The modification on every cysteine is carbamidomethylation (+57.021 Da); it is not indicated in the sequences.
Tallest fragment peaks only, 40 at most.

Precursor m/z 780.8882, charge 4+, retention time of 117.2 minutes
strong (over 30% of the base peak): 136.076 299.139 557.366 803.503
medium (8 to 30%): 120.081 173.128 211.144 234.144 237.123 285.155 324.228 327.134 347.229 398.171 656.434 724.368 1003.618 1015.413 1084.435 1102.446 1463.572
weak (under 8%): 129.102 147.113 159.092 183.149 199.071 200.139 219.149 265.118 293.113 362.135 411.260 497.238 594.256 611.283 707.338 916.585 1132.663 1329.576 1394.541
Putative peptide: YYAVNIPLRDGMDDDSYESIFVPIISK (prob. 99%)
Modifications: none; Calculated monoisotopic mass: 3119.5162 Da; Error: +2.4 ppm; Explained intensity: 83%; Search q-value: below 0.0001; Precursor neutral mass: 3119.524 Da; Order taken from the database: P7-Y17, P23-I24
Ions assigned: y1 at 147.113 | y2 at 234.144 | y3 at 347.229 | y5 at 557.366 | y6 at 656.434 | y7 at 803.503 | y8 at 916.585 | y9 at 1003.618 | y10 at 1132.663 | b2 at 327.134 | b3 at 398.171 | b4 at 497.238 | b5 at 611.283 | b6 at 724.368 | y1-H2O at 129.102 | b5-NH3 at 594.256 | b6-NH3 at 707.338 | a2 at 299.139 | IP-CO internal at 183.149 | IP internal at 211.144 | YE-CO internal at 265.118 | AVN internal at 285.155 | YE internal at 293.113 | IPL internal at 324.228 | PIIS internal at 411.260 | imm(F) at 120.081 | imm(Y) at 136.076

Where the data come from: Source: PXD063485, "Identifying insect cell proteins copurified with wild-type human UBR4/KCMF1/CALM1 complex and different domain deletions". This sample is of Trichoplusia ni origin. Conditions of this sample: strain: High Five cells; material: purified recombinant human UBR4/KCMF1/CALM1 complex with copurified insect proteins; extract: HisTrap affinity and size-exclusion purification. Digestion enzyme: trypsin. Which instrument and fragmentation? Orbitrap Exploris 480 and HCD.